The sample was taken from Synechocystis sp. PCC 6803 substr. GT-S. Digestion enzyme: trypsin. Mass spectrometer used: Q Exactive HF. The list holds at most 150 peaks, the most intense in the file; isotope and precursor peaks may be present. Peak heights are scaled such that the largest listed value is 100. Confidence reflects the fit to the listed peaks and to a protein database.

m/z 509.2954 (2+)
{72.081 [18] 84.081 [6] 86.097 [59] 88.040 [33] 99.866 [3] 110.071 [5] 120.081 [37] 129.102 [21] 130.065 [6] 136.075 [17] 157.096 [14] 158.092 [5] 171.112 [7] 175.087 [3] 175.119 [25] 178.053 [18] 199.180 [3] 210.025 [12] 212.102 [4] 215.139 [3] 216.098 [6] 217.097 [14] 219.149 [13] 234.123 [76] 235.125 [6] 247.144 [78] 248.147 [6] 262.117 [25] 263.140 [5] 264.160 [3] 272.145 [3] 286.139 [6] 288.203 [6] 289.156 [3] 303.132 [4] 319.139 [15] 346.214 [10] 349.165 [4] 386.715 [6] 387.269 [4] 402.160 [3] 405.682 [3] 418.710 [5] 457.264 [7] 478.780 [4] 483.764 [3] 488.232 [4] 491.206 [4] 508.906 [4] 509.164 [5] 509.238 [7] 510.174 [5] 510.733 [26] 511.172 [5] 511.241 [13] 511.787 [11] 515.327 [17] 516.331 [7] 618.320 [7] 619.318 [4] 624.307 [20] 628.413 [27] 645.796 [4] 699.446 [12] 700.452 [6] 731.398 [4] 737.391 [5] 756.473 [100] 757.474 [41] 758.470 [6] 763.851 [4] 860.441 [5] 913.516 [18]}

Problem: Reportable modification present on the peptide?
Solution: None to report.

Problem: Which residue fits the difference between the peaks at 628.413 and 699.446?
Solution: The peaks are 71.033 apart, matching alanine (A) with residue mass 71.037.

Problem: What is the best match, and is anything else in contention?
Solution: NFGALQVLR 0.99

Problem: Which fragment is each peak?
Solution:
175.119 → y1+
288.203 → y2+
387.269 → y3+
515.327 → y4+
628.413 → y5+
699.446 → y6+
756.473 → y7+
262.117 → b2+
319.139 → b3+
158.092 → y1-NH3+
234.123 → a2+
72.081 → immonium V
86.097 → immonium L/I
120.081 → immonium F
235.125 → a2+ M+1
516.331 → y4+ M+1
700.452 → y6+ M+1
757.474 → y7+ M+1

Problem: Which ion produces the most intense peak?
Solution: m/z 756.473 is assigned as y7+, that is, the last 7 residues (GALQVLR), charge 1+.

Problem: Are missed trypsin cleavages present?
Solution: None were missed.